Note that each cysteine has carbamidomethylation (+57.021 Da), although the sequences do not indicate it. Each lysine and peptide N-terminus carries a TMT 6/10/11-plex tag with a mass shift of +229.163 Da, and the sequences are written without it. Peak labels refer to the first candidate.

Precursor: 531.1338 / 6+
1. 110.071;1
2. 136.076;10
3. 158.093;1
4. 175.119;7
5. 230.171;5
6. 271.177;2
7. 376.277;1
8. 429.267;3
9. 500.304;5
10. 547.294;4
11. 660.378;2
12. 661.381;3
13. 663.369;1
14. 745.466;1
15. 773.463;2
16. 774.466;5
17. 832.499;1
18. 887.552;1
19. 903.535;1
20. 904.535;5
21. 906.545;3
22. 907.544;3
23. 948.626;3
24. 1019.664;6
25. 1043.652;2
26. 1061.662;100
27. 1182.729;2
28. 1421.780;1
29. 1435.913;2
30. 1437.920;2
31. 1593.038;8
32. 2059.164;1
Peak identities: 376.277 [y1], 948.626 [y4], 1019.664 [y5], 1182.729 [y6], 429.267 [b2], 500.304 [b3], 663.369 [b4], 1421.780 [b9], 136.076 [immonium Y], 230.171 [cleaved tag]
Top hit: AQAYQTGKDISTNYYASQKK - very likely, 90%
Mods: only the fixed ones | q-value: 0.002

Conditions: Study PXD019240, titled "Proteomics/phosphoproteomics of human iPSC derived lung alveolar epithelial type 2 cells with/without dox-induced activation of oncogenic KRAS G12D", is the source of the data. In terms of species, the sample is from Homo sapiens. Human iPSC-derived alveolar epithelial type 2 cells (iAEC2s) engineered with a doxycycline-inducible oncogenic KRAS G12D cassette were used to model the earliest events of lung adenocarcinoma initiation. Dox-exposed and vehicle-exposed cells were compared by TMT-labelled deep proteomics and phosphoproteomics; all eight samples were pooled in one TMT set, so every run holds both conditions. The digestion used trypsin. Instrument | Q Exactive HF-X. Where isotope peaks gave a fragment's charge, it was converted to its singly charged m/z.